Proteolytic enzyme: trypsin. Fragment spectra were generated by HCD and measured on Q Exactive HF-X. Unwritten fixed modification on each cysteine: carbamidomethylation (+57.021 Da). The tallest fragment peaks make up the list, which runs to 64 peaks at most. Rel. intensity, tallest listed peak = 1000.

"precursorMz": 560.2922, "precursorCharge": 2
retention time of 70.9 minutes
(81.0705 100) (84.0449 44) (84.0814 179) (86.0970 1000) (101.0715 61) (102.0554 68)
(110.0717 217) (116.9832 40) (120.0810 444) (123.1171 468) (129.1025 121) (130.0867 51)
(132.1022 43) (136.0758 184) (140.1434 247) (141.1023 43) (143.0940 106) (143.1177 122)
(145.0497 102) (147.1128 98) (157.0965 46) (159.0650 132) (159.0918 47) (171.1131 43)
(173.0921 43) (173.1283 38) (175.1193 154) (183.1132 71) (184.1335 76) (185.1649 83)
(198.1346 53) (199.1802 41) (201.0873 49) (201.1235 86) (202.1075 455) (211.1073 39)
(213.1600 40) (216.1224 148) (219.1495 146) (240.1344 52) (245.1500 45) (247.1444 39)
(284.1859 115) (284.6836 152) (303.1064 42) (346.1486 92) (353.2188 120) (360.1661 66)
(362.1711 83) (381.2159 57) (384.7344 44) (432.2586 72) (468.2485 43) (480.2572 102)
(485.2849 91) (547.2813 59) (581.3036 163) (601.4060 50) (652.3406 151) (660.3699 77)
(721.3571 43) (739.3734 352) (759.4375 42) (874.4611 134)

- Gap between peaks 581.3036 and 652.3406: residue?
  With a residue mass of 71.0371, alanine (A) matches the gap of 71.0370.

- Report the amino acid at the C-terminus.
  The residue is arginine (R).

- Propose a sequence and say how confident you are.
  1) (pyro)-QVGLSATGFTR [99%]

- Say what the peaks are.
  a1+ at 84.0449 | L/I immonium at 86.0970 | Q immonium at 101.0715 | F immonium at 120.0810 | y1+ at 175.1193 | a2+ at 183.1132 | b2+ at 211.1073 | a3+ at 240.1344 | a4+ at 353.2188 | b4+ at 381.2159 | b5+ at 468.2485 | y4+ at 480.2572 | y5+ at 581.3036 | y6+ at 652.3406 | y7-H2O+ at 721.3571 | y7+ at 739.3734

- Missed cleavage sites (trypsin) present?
  No, none.

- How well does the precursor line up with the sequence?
  The error is -1.9 ppm relative to the theoretical m/z of 560.2933.